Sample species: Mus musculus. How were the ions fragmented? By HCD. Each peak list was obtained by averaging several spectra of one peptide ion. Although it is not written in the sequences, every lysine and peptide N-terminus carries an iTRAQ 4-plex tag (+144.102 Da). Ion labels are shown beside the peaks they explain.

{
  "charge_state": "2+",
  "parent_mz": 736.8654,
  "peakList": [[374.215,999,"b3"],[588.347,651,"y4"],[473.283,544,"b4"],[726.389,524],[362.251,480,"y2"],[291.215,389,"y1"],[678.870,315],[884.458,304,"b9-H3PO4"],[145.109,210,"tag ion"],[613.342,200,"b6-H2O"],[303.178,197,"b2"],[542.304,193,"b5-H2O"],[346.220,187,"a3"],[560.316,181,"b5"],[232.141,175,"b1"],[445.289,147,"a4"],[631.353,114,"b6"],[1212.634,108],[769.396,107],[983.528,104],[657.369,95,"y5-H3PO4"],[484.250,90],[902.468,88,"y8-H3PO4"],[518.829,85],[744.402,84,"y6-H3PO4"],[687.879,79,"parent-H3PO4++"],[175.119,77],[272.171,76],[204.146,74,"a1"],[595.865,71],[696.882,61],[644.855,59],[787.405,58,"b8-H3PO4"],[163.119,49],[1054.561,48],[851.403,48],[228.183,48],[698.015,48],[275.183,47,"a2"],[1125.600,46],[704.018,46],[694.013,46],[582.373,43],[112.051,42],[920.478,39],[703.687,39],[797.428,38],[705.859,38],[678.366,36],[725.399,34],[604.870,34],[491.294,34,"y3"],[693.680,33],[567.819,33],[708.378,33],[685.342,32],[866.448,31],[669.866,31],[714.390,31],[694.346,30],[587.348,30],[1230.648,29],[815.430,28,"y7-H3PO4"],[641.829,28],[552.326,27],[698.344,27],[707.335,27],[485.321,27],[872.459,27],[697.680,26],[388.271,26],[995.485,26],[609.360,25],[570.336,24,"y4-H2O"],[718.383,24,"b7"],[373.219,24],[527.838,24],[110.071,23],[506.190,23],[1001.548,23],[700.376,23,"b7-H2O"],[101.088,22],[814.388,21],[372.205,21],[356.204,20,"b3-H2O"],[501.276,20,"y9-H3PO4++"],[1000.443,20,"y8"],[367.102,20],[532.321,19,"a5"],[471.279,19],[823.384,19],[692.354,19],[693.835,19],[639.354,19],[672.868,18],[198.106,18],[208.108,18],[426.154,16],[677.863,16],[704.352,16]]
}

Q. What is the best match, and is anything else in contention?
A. SAAVSASS[+79.9663]PEAK - 99%

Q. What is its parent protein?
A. DNA mismatch repair protein Msh6 (Msh6, P54276), residues 56 to 67.

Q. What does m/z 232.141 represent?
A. What appears at m/z 232.141 is b1, namely the first residue (S), charge 1+.

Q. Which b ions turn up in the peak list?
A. b1, b2, b3, b4, b5, b6 and b7.